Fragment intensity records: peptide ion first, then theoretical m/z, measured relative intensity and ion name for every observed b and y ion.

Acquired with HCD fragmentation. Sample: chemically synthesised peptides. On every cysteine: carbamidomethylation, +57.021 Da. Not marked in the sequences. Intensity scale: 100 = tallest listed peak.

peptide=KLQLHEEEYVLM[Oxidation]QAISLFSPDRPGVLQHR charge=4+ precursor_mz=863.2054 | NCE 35
• 175.119|50 y(1)
• 242.186|6 b(2)
• 439.740|9 b(7)++
• 481.786|36 y(8)++
• 504.261|26 b(8)++
• 585.793|46 b(9)++
• 587.826|10 y(10)++
• 631.342|20 y(11)++
• 635.327|36 b(10)++
• 691.869|13 b(11)++
• 704.876|34 y(12)++
• 749.430|8 b(6)
• 761.418|25 y(13)++
• 765.387|13 b(12)++
• 804.934|100 y(14)++
• 806.463|14 y(7)
• 829.416|10 b(13)++
• 861.476|71 y(15)++
• 896.995|58 y(16)++
• 961.024|36 y(17)++
• 1007.516|19 b(8)
• 1034.542|24 y(18)++
• 1170.579|27 b(9)
• 1269.647|22 b(10)
• 1382.731|13 b(11)

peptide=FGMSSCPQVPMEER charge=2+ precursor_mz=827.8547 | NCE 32
• 175.119|12 y(1)
• 205.097|5 b(2)
• 304.162|11 y(2)
• 336.138|4 b(3)
• 423.170|3 b(4)
• 510.202|3 b(5)
• 573.258|3 y(9)++
• 661.297|73 y(5)
• 670.232|3 b(6)
• 760.366|8 y(6)
• 888.424|4 y(7)
• 985.477|100 y(8)
• 994.412|3 b(9)
• 1145.508|17 y(9)
• 1232.540|18 y(10)
• 1319.572|16 y(11)

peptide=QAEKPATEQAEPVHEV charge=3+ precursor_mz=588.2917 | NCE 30
• 118.086|1 y(1)
• 200.103|10 b(2)
• 247.129|3 y(2)
• 290.658|20 y(5)++
• 329.146|6 b(3)
• 355.179|3 y(6)++
• 384.188|58 y(3)
• 390.698|1 y(7)++
• 428.214|7 b(8)++
• 454.727|4 y(8)++
• 457.241|1 b(4)
• 492.243|5 b(9)++
• 519.249|11 y(9)++
• 527.762|3 b(10)++
• 569.772|1 y(10)++
• 580.309|100 y(5)
• 592.283|5 b(11)++
• 625.330|1 b(6)
• 653.817|6 y(12)++
• 709.352|35 y(6)
• 717.865|3 y(13)++
• 726.378|3 b(7)
• 780.389|36 y(7)
• 782.386|6 y(14)++
• 817.905|4 y(15)++
• 855.421|12 b(8)
• 908.447|8 y(8)
• 983.479|1 b(9)
• 1037.490|8 y(9)
• 1138.537|1 y(10)
• 1183.559|1 b(11)
• 1306.627|3 y(12)

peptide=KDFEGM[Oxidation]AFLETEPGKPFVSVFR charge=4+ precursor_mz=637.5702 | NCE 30
• 175.119|7 y(1)
• 244.129|3 b(2)
• 322.187|4 y(2)
• 362.652|15 b(6)++
• 378.554|7 y(10)+++
• 391.198|3 b(3)
• 398.171|8 b(7)++
• 421.256|3 y(3)
• 426.242|8 y(7)++
• 471.705|5 b(8)++
• 490.290|4 y(8)++
• 508.288|15 y(4)
• 520.240|5 b(4)
• 567.327|100 y(10)++
• 577.262|9 b(5)
• 607.356|4 y(5)
• 631.848|6 y(11)++
• 682.372|33 y(12)++
• 724.297|16 b(6)
• 746.893|47 y(13)++
• 754.425|4 y(6)
• 795.334|47 b(7)
• 803.435|40 y(14)++
• 851.477|79 y(7)
• 876.970|4 y(15)++
• 912.488|4 y(16)++
• 942.403|34 b(8)
• 1036.594|5 y(9)
• 1055.487|13 b(9)
• 1133.647|14 y(10)
• 1184.529|5 b(10)

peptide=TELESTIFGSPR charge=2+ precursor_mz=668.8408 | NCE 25
• 175.119|1 y(1)
• 231.098|100 b(2)
• 272.172|16 y(2)
• 344.182|33 b(3)
• 359.204|13 y(3)
• 416.225|40 y(4)
• 432.732|1 y(8)++
• 473.224|23 b(4)
• 497.254|1 y(9)++
• 553.796|18 y(10)++
• 560.256|5 b(5)
• 563.294|75 y(5)
• 618.317|1 y(11)++
• 661.304|5 b(6)
• 676.378|30 y(6)
• 774.388|4 b(7)
• 777.425|27 y(7)
• 864.457|68 y(8)
• 921.456|2 b(8)
• 978.478|1 b(9)
• 993.500|49 y(9)
• 1065.510|1 b(10)
• 1106.584|51 y(10)
• 1235.627|1 y(11)

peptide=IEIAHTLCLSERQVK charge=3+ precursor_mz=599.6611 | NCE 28
• 147.113|21 y(1)
• 243.134|71 b(2)
• 246.181|3 y(2)
• 265.674|4 y(4)++
• 333.184|2 b(6)++
• 356.218|11 b(3)
• 373.711|2 y(6)++
• 374.240|2 y(3)
• 427.255|4 b(4)
• 510.269|3 y(8)++
• 530.341|3 y(4)
• 564.314|6 b(5)
• 566.811|5 y(9)++
• 617.335|25 y(10)++
• 659.383|2 y(5)
• 665.362|2 b(6)
• 685.864|58 y(11)++
• 712.372|7 b(12)++
• 721.383|65 y(12)++
• 746.416|8 y(6)
• 776.401|8 b(13)++
• 777.925|100 y(13)++
• 825.935|14 b(14)++
• 842.446|46 y(14)++
• 859.500|3 y(7)
• 938.476|3 b(8)
• 1019.530|6 y(8)
• 1132.614|4 y(9)
• 1233.662|3 y(10)